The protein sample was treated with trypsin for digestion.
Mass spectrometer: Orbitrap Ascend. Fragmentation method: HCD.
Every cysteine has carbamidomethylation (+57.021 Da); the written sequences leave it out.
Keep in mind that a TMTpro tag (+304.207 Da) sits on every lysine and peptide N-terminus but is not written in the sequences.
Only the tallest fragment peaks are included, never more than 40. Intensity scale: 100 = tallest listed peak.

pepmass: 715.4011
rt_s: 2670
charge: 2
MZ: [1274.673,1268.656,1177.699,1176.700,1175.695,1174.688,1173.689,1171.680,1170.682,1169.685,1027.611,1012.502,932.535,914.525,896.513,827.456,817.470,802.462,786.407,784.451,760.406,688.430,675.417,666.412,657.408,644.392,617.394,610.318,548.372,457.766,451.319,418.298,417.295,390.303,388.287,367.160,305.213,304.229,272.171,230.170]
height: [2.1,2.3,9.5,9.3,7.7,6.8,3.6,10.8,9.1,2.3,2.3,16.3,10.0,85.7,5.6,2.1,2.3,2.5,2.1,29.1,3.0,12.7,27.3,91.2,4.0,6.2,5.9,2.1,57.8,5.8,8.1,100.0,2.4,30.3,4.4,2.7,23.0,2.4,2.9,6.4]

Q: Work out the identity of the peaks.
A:
b1 418.298
precursor-98^2 666.412
y6-98 914.525
y2 548.372
a1 390.303
b5-98 784.451
cleaved tag 305.213
y6 1012.502
y4-98 688.430
y1 451.319
b3 644.392
y3-98 617.394
y6-98^2 457.766
y5-98 817.470
y4 786.407

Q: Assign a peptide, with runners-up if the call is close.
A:
1. IPEAS[Phospho]PK 99%

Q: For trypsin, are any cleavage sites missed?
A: Zero missed sites.

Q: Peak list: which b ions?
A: b1 and b3.